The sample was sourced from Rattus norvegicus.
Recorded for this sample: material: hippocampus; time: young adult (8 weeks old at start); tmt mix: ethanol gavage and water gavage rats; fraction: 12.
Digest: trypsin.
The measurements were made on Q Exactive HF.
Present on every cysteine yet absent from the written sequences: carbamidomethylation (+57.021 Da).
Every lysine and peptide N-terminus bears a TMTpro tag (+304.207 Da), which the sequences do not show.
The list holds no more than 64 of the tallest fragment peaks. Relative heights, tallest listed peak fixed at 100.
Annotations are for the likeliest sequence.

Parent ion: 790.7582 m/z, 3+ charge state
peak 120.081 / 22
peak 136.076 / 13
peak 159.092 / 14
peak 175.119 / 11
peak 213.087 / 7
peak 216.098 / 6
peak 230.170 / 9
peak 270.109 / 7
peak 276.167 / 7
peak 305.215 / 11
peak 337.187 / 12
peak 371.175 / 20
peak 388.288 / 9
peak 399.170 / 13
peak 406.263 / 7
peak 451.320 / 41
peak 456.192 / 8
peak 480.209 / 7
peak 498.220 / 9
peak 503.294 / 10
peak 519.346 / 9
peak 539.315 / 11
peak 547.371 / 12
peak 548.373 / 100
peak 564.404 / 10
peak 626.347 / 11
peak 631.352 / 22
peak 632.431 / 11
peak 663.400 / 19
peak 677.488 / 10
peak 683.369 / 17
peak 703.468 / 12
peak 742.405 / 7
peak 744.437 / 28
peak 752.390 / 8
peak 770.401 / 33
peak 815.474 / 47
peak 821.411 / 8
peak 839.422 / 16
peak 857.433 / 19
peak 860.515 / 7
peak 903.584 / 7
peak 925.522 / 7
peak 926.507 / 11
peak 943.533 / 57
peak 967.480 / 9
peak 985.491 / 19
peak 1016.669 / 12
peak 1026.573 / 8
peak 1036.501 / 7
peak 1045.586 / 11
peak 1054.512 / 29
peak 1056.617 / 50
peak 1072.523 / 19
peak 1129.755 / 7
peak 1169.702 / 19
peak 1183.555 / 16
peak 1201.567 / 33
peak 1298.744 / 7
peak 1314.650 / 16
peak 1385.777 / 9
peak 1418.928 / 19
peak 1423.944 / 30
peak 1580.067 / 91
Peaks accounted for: 120.081 is imm. F | 175.119 is y1+ | 216.098 is int. SQ | 276.167 is y2+ | 305.215 is whole tag | 503.294 is y4+ | 539.315 is b2+ | 626.347 is b3+ | 631.352 is y5+ | 683.369 is b4+ | 742.405 is a5+ | 744.437 is y6+ | 752.390 is b5-H2O+ | 770.401 is b5+ | 815.474 is y7+ | 839.422 is b6-H2O+ | 857.433 is b6+ | 925.522 is y8-H2O+ | 926.507 is y8-NH3+ | 943.533 is y8+ | 967.480 is b7-H2O+ | 985.491 is b7+ | 1054.512 is b8-H2O+ | 1056.617 is y9+ | 1072.523 is b8+ | 1169.702 is y10+ | 1183.555 is b9-H2O+ | 1201.567 is b9+ | 1298.744 is y11+ | 1314.650 is b10+ | 1385.777 is y12+
Interpretation: SFSGSSQSEIIQAIQNLTR, confident, 99%
Modified residues: only the fixed ones | Molecular formula: C95[13C]7H169N27[15N]2O35 | Monoisotopic mass: 2369.2511 Da | Error: +0.7 ppm | Explained intensity: 51% | Bonds covered: 16 of 18 | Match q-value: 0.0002 | From protein: Rho guanine nucleotide exchange factor 28 (Arhgef28, P0C6P5) | Residues: 1360-1378 | Neutral mass: 2369.253 Da | Residues the ladder does not order: S1-F2, N16-L17